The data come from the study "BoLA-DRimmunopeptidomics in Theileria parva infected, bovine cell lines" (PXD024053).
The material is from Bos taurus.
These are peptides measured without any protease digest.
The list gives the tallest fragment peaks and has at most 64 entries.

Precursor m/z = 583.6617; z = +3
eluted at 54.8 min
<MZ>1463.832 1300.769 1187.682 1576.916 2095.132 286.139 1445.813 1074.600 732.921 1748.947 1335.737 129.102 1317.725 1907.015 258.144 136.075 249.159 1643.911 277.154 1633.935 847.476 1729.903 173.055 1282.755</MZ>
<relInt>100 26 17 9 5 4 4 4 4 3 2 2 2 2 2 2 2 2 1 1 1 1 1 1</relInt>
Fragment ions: 1463.832: y11, 1300.769: y10, 1187.682: y9, 1576.916: y12, 286.139: b3, 1445.813: y11-H2O, 1074.600: y8, 129.102: y1-H2O, 258.144: a3, 136.075: immonium Y, 249.159: internal IY-CO, 277.154: internal IY, 1633.935: y13, 847.476: y6, 173.055: b2, 1282.755: y10-H2O
Call: DGIYIINLKRTWEK
Posterior probability: 99%
Chemical formula: C81H129N21O22; Calculated mass: 1747.9621 Da; Mass error: +0.7 ppm; Bonds covered: 7 of 13; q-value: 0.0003; Stretches of unproven order: N7-L8, K9-K14